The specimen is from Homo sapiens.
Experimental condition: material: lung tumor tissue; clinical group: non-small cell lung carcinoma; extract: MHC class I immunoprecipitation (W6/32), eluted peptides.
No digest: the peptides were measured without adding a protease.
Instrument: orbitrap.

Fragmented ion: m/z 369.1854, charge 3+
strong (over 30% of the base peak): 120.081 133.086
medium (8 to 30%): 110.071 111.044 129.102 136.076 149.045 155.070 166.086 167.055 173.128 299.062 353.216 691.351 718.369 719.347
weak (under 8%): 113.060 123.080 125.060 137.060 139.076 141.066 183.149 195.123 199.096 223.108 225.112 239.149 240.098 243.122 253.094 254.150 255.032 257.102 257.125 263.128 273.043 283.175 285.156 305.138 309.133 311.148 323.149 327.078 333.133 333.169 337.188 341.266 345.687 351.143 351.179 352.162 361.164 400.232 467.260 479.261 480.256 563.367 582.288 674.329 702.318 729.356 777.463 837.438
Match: QQKVDHFGF (secure)
Mods: none; Chemical formula: C51H72N14O14; Calculated monoisotopic mass: 1104.5352 Da; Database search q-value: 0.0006; Protein: Lysosomal Pro-X carboxypeptidase (PRCP, P42785); Residues: 54-62; Taxon: Homo sapiens; Neutral mass: 1104.534 Da
Peak annotations: 110.071 immonium H, 120.081 immonium F, 166.086 y1+, 223.108 y2+, 240.098 b2-NH3+, 257.125 b2+, 352.162 y6-H2O++, 361.164 y6++, 467.260 b4-NH3+, 480.256 internal KVDH, 582.288 b5-NH3+, 718.369 b6-H2O+, 719.347 b6-NH3+